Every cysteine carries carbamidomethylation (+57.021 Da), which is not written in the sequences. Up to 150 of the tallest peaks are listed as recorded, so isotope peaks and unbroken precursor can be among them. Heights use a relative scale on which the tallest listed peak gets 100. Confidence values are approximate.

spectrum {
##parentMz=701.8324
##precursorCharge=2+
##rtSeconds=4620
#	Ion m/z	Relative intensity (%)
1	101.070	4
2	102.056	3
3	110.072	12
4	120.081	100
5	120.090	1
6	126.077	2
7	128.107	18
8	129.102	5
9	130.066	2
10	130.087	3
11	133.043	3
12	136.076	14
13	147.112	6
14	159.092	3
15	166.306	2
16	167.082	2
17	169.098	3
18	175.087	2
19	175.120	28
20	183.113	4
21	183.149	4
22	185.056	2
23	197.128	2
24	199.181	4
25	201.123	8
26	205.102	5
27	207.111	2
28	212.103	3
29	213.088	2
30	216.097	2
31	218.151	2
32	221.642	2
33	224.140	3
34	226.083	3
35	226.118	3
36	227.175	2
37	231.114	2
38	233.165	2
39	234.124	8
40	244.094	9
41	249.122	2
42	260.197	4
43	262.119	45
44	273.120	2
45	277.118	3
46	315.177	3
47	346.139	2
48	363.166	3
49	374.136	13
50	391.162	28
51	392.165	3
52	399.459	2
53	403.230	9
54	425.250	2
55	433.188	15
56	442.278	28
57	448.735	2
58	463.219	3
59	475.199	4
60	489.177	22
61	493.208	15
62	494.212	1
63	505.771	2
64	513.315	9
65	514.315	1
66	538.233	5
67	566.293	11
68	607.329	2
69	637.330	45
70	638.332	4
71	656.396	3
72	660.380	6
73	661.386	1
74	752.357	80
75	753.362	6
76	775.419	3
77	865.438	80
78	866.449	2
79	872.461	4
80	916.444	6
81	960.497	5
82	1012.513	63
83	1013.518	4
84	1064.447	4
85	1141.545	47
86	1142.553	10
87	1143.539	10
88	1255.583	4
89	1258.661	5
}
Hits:
1. FNEFIDAYIDR [99%]
Modifications: none
Elemental formula: C65H91N15O20
Mass error: -4.4 ppm
Explained intensity: 69%
Bond coverage: 9 of 10
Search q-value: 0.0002
Organism: Drosophila melanogaster
Measured neutral mass: 1401.650 Da
Annotation: [(120.081, "immonium F"), (865.438, "y7"), (752.357, "y6"), (1012.513, "y8"), (1141.545, "y9"), (262.119, "b2"), (637.330, "y5"), (175.120, "y1"), (391.162, "b3"), (136.076, "immonium Y"), (374.136, "b3-NH3"), (566.293, "y4"), (1142.553, "y9 13C"), (403.230, "y3"), (244.094, "internal NE"), (234.124, "a2"), (753.362, "y6 13C"), (538.233, "b4"), (1013.518, "y8 13C"), (1255.583, "y10"), (638.332, "y5 13C"), (392.165, "b3 13C"), (102.056, "immonium E"), (363.166, "a3"), (277.118, "internal EF"), (226.083, "internal NE-H2O"), (463.219, "internal IDAY"), (216.097, "internal NE-CO"), (249.122, "internal EF-CO"), (273.120, "y2-NH3"), (866.449, "y7 13C")]

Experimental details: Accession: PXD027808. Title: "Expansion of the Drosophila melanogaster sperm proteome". Sampled organism(s): Drosophila melanogaster. The sample: strain: w1118; material: sperm from seminal vesicles; time: 7 days old; medium: cornmeal medium. Digestion protease: trypsin. The peptides were measured on Q Exactive.